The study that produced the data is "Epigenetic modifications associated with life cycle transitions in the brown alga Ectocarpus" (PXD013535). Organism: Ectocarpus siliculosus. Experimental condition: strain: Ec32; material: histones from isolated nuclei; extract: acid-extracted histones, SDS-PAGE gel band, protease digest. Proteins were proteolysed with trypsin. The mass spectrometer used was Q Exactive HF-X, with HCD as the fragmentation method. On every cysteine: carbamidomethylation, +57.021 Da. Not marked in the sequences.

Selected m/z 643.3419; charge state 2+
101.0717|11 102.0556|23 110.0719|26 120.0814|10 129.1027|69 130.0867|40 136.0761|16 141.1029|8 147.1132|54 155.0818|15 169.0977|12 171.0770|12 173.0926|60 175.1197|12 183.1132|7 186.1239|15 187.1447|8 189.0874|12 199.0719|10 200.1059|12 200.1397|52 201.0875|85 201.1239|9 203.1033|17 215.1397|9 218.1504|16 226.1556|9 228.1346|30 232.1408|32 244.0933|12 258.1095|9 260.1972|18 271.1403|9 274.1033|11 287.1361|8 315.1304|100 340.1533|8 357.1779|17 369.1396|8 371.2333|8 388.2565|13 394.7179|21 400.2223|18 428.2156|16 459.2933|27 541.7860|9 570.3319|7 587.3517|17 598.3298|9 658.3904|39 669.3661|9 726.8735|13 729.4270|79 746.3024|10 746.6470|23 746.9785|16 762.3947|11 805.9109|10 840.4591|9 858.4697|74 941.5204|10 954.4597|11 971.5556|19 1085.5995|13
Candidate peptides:
1. AENLEAAQAQLK (firm)
Modified residues: none; Elemental formula: C54H92N16O20; Calculated mass: 1284.6674 Da; Explained intensity: 67%; Cleavages seen: 10 of 11; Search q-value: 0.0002; Source protein: Fructose-bisphosphate aldolase (FBA1, D7FNZ9); Residues: 353-364; Order not shown by the fragments: A1-E2
Interpreted peaks: 101.0717 Imm-Q; 102.0556 Imm-E; 129.1027 y1-H2O; 130.0867 y1-NH3; 147.1132 y1; 173.0926 a2; 200.1397 internal-NL-CO; 201.0875 b2; 228.1346 internal-NL; 244.0933 internal-EN; 260.1972 y2; 271.1403 internal-AAQ; 287.1361 a3; 315.1304 b3; 357.1779 internal-ENL; 371.2333 y3-NH3; 388.2565 y3; 400.2223 a4; 428.2156 b4; 459.2933 y4; 570.3319 y5-NH3; 587.3517 y5; 658.3904 y6; 729.4270 y7; 840.4591 y8-H2O; 858.4697 y8; 971.5556 y9; 1085.5995 y10